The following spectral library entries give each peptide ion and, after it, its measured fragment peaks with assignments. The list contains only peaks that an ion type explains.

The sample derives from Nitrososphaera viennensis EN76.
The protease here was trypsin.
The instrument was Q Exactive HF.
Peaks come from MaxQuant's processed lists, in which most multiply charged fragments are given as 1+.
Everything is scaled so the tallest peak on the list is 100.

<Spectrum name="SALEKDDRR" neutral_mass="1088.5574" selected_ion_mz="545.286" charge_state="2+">
<masses>86.097 112.087 131.081 159.076 175.119 272.160 314.193 331.220 336.674 345.189 401.201 409.710 428.237 446.247 466.251 501.769 536.281 561.279 644.324 759.355 915.453 1089.564</masses>
<heights>6 2 2 3 10 2 1 11 1 4 2 1 2 1 2 2 8 1 1 7 2 100</heights>
<annotation>"L/I immonium" "R-NH3 immonium" "a2" "b2" "y1" "b3" "y2-NH3" "y2" "y5-NH3 2+" "y5 2+" "b4" "y6 2+" "y3-H2O" "y3" "y7 2+" "y8 2+" "prec-H2O 2+" "y4" "b6" "b7" "b8" "prec"</annotation>
</Spectrum>
Match probability: 0.99

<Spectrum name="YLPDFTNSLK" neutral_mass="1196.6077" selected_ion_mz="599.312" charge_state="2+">
<masses>84.081 86.097 120.081 129.102 130.086 136.076 147.113 185.092 213.087 249.159 277.154 360.155 461.272 562.318 662.274 709.387 824.414 921.466</masses>
<heights>4 52 9 16 3 51 10 8 13 54 6 4 4 4 3 25 27 100</heights>
<annotation>"K-NH3 immonium" "L/I immonium" "F immonium" "y1-H2O" "y1-NH3" "Y immonium" "y1" "int(PD-CO)" "int(PD)" "a2" "b2" "int(PDF)" "y4" "y5" "int(PDFTNS)" "y6" "y7" "y8"</annotation>
</Spectrum>
Match probability: 0.99

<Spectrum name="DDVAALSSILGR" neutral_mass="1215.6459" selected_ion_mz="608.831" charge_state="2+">
<masses>86.097 171.113 231.061 232.141 242.149 302.134 330.129 345.226 373.172 401.166 458.306 472.203 545.341 632.372 745.456 816.494 887.530</masses>
<heights>45 9 40 12 8 15 42 9 12 32 9 18 27 98 84 71 100</heights>
<annotation>"L/I immonium" "int(VA)" "b2" "y2" "int(VAA)" "a3" "b3" "y3" "a4" "b4" "y4" "b5" "y5" "y6" "y7" "y8" "y9"</annotation>
</Spectrum>
Match probability: 0.99

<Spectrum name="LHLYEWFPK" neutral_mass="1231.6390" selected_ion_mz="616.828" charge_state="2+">
<masses>86.097 102.055 110.072 120.081 129.102 130.086 136.076 147.113 159.092 223.155 226.155 244.165 251.150 277.154 364.234 391.233 406.198 479.193 543.253 577.314 592.274 656.341 842.420 869.417 982.502 989.486 1119.560</masses>
<heights>86 9 27 23 26 10 7 18 6 31 14 64 100 5 26 13 8 11 5 7 5 7 7 31 38 9 35</heights>
<annotation>"L/I immonium" "E immonium" "H immonium" "F immonium" "y1-H2O" "y1-NH3" "Y immonium" "y1" "W immonium" "a2" "y2-H2O" "y2" "b2" "int(LY)" "b3" "y3" "int(LYE)" "int(YEW)" "int(HLYE)" "y4" "int(LYEW)" "b5" "b6" "y6" "y7" "b7" "y8"</annotation>
</Spectrum>
Match probability: 0.99

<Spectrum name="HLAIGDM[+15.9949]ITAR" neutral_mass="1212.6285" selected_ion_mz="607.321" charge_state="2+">
<masses>86.097 110.071 175.119 223.155 251.150 304.177 322.187 435.272 543.325 715.375 779.371 828.457 892.457 899.494 963.491 1012.581 1076.575</masses>
<heights>33 57 20 59 100 23 15 7 6 14 20 16 13 78 63 22 17</heights>
<annotation>"L/I immonium" "H immonium" "y1" "a2" "b2" "b3-H2O" "b3" "b4" "y5-CH4SO" "y7-CH4SO" "y7" "y8-CH4SO" "y8" "y9-CH4SO" "y9" "y10-CH4SO" "y10"</annotation>
</Spectrum>
Match probability: 0.99